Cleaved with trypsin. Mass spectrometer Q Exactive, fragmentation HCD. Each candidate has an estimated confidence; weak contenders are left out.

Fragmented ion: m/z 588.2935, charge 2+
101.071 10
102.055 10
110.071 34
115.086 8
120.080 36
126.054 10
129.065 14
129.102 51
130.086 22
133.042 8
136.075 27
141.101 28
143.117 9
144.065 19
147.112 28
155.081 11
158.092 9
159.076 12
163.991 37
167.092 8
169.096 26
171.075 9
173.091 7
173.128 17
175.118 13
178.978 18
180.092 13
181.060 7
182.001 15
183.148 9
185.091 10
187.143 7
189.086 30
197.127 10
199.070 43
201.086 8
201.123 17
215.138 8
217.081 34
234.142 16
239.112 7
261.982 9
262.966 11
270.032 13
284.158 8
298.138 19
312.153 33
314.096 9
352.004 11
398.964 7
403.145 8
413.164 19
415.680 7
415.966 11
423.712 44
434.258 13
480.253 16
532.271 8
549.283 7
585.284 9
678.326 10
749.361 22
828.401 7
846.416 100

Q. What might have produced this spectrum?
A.
  DTLPAEDSLSK (almost certain)

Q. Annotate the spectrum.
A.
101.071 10 unassigned
102.055 10 immonium E
110.071 34 unassigned
115.086 8 unassigned
120.080 36 unassigned
126.054 10 unassigned
129.065 14 unassigned
129.102 51 y1-18
130.086 22 y1-17
133.042 8 unassigned
136.075 27 unassigned
141.101 28 unassigned
143.117 9 unassigned
144.065 19 unassigned
147.112 28 y1
155.081 11 unassigned
158.092 9 unassigned
159.076 12 unassigned
163.991 37 unassigned
167.092 8 unassigned
169.096 26 unassigned
171.075 9 unassigned
173.091 7 unassigned
173.128 17 unassigned
175.118 13 unassigned
178.978 18 unassigned
180.092 13 unassigned
181.060 7 unassigned
182.001 15 unassigned
183.148 9 unassigned
185.091 10 unassigned
187.143 7 unassigned
189.086 30 a2
197.127 10 unassigned
199.070 43 b2-18
201.086 8 unassigned
201.123 17 unassigned
215.138 8 unassigned
217.081 34 b2
234.142 16 y2
239.112 7 unassigned
261.982 9 unassigned
262.966 11 unassigned
270.032 13 unassigned
284.158 8 unassigned
298.138 19 PAE internal
312.153 33 b3-18
314.096 9 unassigned
352.004 11 unassigned
398.964 7 unassigned
403.145 8 AEDS internal
413.164 19 PAED internal
415.680 7 unassigned
415.966 11 unassigned
423.712 44 y8(2+)
434.258 13 y4
480.253 16 y9(2+)
532.271 8 unassigned
549.283 7 y5
585.284 9 unassigned
678.326 10 y6
749.361 22 y7
828.401 7 y8-18
846.416 100 y8

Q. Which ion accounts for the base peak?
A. The ion y8 accounts for m/z 846.416: the last 8 residues (PAEDSLSK), charge 1+.

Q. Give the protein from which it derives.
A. Proteasome subunit alpha type (bma-pas-6, A0A0K0J8C5), residues 197 to 207 (other genes whose proteins hold it: 1).